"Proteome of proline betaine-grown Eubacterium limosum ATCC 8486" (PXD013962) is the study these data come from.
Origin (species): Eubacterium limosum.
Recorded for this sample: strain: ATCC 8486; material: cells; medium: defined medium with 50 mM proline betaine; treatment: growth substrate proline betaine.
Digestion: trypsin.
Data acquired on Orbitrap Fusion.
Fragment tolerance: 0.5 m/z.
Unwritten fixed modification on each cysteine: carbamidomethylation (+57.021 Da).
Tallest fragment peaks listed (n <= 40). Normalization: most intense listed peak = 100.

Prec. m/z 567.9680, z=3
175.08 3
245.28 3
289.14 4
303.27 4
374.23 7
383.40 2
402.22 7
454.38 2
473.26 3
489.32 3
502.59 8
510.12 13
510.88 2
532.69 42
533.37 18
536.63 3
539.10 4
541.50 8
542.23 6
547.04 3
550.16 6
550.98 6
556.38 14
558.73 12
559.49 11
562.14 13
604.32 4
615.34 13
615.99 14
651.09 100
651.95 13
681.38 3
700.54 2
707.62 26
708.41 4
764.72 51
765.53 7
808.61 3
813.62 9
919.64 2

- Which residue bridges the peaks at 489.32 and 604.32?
  For a gap of 115.00, the match is aspartate (D), with residue mass 115.03.

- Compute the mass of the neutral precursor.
  Taking the proton mass 1.00728 off the m/z and then multiplying by 3 gives 1700.882 Da.

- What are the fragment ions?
  y11++ at 651.09; y13++ or b14++ at 764.72; y12++ at 707.62; y10++ at 615.34; y13+++ or b14+++ at 510.12; p-H2O+++ at 562.14; y9++ at 558.73; y8++ at 502.59; b4 at 402.22; a4 at 374.23; y2 at 303.27; b3 at 289.14; y5 at 604.32; y4++ at 245.28; b5 at 473.26; y4 at 489.32; b7-H2O at 681.38; b13++ at 700.54

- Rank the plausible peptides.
  SSNIALIHYVDGEKR
Match confidence: confident

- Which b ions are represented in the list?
  b3, b4, b5 and b13.

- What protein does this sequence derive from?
  Large ribosomal subunit protein uL2 (rplB, A0AAC9W2M6), residues 88 to 102.

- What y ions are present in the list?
  y2, y4, y5, y8, y9, y10, y11 and y12.